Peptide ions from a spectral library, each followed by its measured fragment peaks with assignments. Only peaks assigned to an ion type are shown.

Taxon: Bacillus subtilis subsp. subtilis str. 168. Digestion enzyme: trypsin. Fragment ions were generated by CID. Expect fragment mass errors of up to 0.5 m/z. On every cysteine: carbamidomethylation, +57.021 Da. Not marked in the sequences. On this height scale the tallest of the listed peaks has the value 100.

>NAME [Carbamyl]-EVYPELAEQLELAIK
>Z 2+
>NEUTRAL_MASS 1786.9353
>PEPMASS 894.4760
272.07 / 8.4% b2+
331.33 / 8.6% y3+
435.18 / 11.2% b3+
444.40 / 15.6% y4+
573.45 / 10.4% y5+
574.47 / 4.4% y5+ isotope
661.43 / 3.1% b5+
677.66 / 100.0% y12++
686.57 / 5.3% y6+
687.64 / 2.5% y6+ isotope
759.38 / 67.2% y13++
774.52 / 9.1% b6+
808.82 / 27.6% y14++
814.61 / 9.6% y7+
845.63 / 13.8% b7+
846.53 / 5.5% b7+ isotope
943.62 / 27.6% y8+
944.69 / 20.8% y8+ isotope
974.43 / 3.6% b8+
1014.66 / 13.9% y9+
1127.81 / 4.9% y10+
1198.65 / 3.3% b10-NH3+
1215.75 / 12.2% b10+
1216.83 / 8.2% b10+ isotope
1256.84 / 4.3% y11+
1344.73 / 9.7% b11+
1353.85 / 71.4% y12+
1354.87 / 74.0% y12+ isotope
1457.87 / 18.0% b12+
1458.88 / 13.1% b12+ isotope
1516.90 / 5.4% y13+
1528.91 / 15.3% b13+
1530.05 / 13.0% b13+ isotope
//
Estimated confidence: 90%

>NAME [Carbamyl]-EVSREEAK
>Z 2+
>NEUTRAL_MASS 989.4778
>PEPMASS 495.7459
147.16 / 6.8% y1+
173.02 / 6.1% b1+
200.15 / 8.1% y2-H2O+
218.10 / 40.1% y2+
329.16 / 8.4% y3-H2O+
360.26 / 5.3% y6++
409.83 / 34.8% y7++
486.56 / 29.2% p-H2O++
644.38 / 13.6% b5+
645.23 / 2.1% b5+ isotope
719.37 / 11.2% y6+
720.50 / 4.9% y6+ isotope
756.41 / 14.7% b6-NH3+
757.38 / 4.0% b6-NH3+ isotope
773.42 / 100.0% b6+
774.38 / 30.5% b6+ isotope
801.52 / 6.6% y7-NH3+
818.52 / 11.5% y7+
819.58 / 2.4% y7+ isotope
827.51 / 7.4% b7-NH3+
828.50 / 2.1% b7-NH3+ isotope
844.36 / 27.2% b7+
845.48 / 16.7% b7+ isotope
//
Estimated confidence: 90%